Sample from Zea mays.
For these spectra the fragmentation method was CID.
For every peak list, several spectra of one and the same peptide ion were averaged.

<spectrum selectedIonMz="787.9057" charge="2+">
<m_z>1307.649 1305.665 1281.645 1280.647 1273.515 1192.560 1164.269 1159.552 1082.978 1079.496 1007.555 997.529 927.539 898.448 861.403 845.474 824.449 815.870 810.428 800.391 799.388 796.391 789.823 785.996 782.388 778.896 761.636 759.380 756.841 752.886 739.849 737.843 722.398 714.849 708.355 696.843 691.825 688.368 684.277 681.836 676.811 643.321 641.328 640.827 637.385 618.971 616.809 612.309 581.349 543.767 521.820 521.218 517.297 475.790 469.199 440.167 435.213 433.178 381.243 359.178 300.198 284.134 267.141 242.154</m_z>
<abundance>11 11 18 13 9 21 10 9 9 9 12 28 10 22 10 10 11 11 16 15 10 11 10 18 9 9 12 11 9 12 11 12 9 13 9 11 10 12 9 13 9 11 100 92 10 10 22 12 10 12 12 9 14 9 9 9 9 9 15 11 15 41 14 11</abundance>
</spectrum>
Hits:
- FFPWVVNEVYFK (0.90)
Calculated monoisotopic mass: 1573.7969 Da; Residues the ladder does not order: P3-W4, N7-Y10, F11-K12
Fragment annotation:
| m/z | ion |
|---|---|
| 641.328 | y10^2 13C |
| 640.827 | y10^2 |
| 997.529 | y8 |
| 898.448 | y7 |
| 1281.645 | b10 |
| 267.141 | a2 |
| 1280.647 | y10 |
| 799.388 | y6 |
| 778.896 | precursor-18^2 |